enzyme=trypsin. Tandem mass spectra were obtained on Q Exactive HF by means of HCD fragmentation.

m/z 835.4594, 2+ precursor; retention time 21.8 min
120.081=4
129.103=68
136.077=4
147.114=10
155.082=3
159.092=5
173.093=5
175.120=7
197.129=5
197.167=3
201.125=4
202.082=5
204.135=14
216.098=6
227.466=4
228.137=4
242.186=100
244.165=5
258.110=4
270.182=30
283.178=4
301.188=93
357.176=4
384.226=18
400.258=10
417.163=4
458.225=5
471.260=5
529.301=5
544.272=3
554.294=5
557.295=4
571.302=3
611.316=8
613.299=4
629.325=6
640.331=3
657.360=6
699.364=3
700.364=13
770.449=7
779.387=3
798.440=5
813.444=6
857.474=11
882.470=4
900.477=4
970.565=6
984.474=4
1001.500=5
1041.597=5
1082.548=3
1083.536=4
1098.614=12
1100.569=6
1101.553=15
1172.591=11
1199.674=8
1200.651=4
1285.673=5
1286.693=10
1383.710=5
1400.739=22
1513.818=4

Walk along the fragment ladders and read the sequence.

A neutral mass of 1668.904 Da follows from the precursor at m/z 835.4594 with charge 2+.

Start at 19.018 (water plus a proton) and follow the y series from the C-terminus:
y1 147.114: +128.096 = K
y2 204.135: +57.021 = G
y3 301.188: +97.053 = P
y4 400.258: +99.070 = V
y5 529.301: +129.043 = E
y6 657.360: +128.059 = Q
y7 770.449: +113.089 = L/I
y8 857.474: +87.025 = S
y9 970.565: +113.091 = L/I
y10 1041.597: +71.032 = A
y11 1098.614: +57.017 = G
y12 1199.674: +101.060 = T
y13 1286.693: +87.019 = S
y14 1400.739: +114.046 = N
y15 1513.818: +113.079 = L/I
Delta mass, final y ion to intact peptide (MH+): 156.09 = V with the terminal +57.02

Stepping through the b ions from the N-terminus, beginning from a proton (1.007):
b2 270.182: +269.175 = a gap, perhaps L/I + R
b3 384.226: +114.044 = N
b4 471.260: +87.034 = S
b6 629.325: +158.065 = a gap, perhaps A + S, or G + T
b7 700.364: +71.039 = A
b8 813.444: +113.080 = L/I
b9 900.477: +87.033 = S

The spectrum matches (cam)-VLNSTGALSLQEVPGK, whose calculated mass is 1668.905 Da. The steps do not tell L from I, so the letters chosen there are not shown by the ladders.

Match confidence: 0.85
Peaks accounted for: 129.103 = a1; 147.114 = y1; 155.082 = PG internal; 197.129 = VP internal; 201.125 = LS internal; 202.082 = NS internal; 204.135 = y2; 228.137 = LN internal; 242.186 = a2; 258.110 = QE internal; 270.182 = b2; 283.178 = y3-H2O; 301.188 = y3; 357.176 = QEV internal; 384.226 = b3; 400.258 = y4; 458.225 = SLQE internal; 471.260 = b4; 529.301 = y5; 554.294 = b5-H2O; 611.316 = b6-H2O; 629.325 = b6; 640.331 = y6-NH3; 657.360 = y6; 700.364 = b7; 770.449 = y7; 813.444 = b8; 857.474 = y8; 882.470 = b9-H2O; 900.477 = b9; 970.565 = y9; 1041.597 = y10; 1098.614 = y11; 1199.674 = y12; 1286.693 = y13; 1383.710 = y14-NH3; 1400.739 = y14; 1513.818 = y15